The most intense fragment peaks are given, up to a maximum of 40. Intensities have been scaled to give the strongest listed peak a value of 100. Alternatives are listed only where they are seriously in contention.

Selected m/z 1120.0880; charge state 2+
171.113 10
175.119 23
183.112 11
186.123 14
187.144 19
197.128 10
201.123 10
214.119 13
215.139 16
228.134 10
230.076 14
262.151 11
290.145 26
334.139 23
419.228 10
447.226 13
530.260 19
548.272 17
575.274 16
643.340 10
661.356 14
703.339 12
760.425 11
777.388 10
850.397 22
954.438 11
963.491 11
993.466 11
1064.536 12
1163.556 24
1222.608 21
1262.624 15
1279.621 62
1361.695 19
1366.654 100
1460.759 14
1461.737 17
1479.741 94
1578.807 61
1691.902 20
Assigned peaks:
175.119  y1
290.145  y2
575.274  y5
703.339  y6
850.397  y7
963.491  y8
1064.536  y9
1222.608  y11
1279.621  y12
1366.654  y13
1479.741  y14
1578.807  y15
1691.902  y16
215.139  b2
419.228  b4
548.272  b5
661.356  b6
760.425  b7
1461.737  y14-H2O
197.128  b2-H2O
530.260  b5-H2O
643.340  b6-H2O
187.144  a2
171.113  internal GL
183.112  internal LS-H2O
201.123  internal LS
334.139  internal FGE
447.226  internal LFGE
Ranked matches: {"TLFGEIVLSGGTTLFQGLDDR": "very high, 99%"}
PTMs: none; Molecular formula: C100H159N25O33; Theoretical neutral mass: 2238.1532 Da; Precursor mass error: +3.7 ppm; Matched intensity: 81%; Backbone bonds with an ion: 15 of 20; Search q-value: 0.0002; Measured neutral mass: 2238.161 Da; Stretches of unproven order: T1-L2, F3-G4, G11-T12, G17-D19
Probably co-isolated: DNVANTYVVVGITSWGVGC[Carbamidomethyl]AR, 2+, precursor 1119.56. Ions: b2 230.076, y11 1163.556, y12 1262.624, y13 1361.695, y14 1460.759

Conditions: The sample was sourced from Mustela nigripes. Recorded for this sample: material: semen (pooled by diet group); method: C18 nanoLC 60 min, Orbitrap Exploris 480, data-dependent acquisition. Digestion was done with trypsin.